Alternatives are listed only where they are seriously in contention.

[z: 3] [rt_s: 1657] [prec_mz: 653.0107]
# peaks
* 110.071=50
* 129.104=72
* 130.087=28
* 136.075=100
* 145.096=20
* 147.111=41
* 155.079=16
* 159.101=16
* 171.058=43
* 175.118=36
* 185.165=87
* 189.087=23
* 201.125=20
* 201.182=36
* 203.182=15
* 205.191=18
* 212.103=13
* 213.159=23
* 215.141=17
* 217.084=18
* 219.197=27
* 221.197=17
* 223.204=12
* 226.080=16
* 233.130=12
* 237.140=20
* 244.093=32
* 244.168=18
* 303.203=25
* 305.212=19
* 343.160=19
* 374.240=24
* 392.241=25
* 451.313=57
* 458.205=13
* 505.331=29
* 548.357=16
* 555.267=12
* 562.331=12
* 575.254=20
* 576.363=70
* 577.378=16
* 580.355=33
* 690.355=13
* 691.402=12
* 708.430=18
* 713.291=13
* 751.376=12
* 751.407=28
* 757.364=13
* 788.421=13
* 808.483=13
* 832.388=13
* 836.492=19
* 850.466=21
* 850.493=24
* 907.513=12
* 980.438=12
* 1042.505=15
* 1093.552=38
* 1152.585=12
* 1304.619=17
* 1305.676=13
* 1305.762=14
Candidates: none found
Measured neutral mass: 1956.010 Da

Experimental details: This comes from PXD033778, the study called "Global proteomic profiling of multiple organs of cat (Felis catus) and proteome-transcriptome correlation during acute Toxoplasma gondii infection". Derived from Felis catus. Sample details: time: 7 days post-infection. Proteins were digested with trypsin. The peptides were measured on TripleTOF 5600.